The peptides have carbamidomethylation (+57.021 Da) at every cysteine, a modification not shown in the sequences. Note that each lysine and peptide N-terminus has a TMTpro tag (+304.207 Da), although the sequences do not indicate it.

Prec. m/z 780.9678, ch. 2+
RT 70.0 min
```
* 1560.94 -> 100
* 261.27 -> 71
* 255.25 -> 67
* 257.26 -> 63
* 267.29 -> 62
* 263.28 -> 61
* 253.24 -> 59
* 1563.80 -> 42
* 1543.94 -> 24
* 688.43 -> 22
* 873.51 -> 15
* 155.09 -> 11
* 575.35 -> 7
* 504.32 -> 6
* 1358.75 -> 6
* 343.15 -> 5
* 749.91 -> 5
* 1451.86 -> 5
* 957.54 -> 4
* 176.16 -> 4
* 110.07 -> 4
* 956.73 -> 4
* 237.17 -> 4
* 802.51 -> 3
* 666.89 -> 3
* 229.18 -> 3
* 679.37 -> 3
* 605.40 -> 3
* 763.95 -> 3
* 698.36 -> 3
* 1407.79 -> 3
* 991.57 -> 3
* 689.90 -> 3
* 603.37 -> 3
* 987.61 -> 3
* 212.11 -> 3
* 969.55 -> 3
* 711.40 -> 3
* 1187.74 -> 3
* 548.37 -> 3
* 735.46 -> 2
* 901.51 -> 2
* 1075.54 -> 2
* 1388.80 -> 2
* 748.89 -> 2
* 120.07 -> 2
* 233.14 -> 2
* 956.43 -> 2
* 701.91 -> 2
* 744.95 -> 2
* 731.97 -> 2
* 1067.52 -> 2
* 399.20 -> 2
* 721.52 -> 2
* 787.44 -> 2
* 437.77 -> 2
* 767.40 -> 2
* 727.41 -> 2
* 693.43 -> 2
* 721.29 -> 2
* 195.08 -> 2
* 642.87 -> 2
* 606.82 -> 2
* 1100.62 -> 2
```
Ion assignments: 548.37 = y2 | 575.35 = b3 | 605.40 = y3 | 688.43 = b4 | 873.51 = y6 | 1560.94 = prec
Shortlist:
1) AQALPNGGPK (probable)
Modified residues: only the fixed ones | Calculated mass: 1559.9281 Da | Error: -4.5 ppm | Intensity explained: 20% | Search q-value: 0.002 | Measured neutral mass: 1559.921 Da | Residues the ladder does not order: A1-A3, P5-G7, P9-K10

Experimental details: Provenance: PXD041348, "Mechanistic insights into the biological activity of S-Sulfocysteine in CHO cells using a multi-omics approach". Source species: Cricetulus griseus. The digest was prepared with trypsin. Run on timsTOF Pro.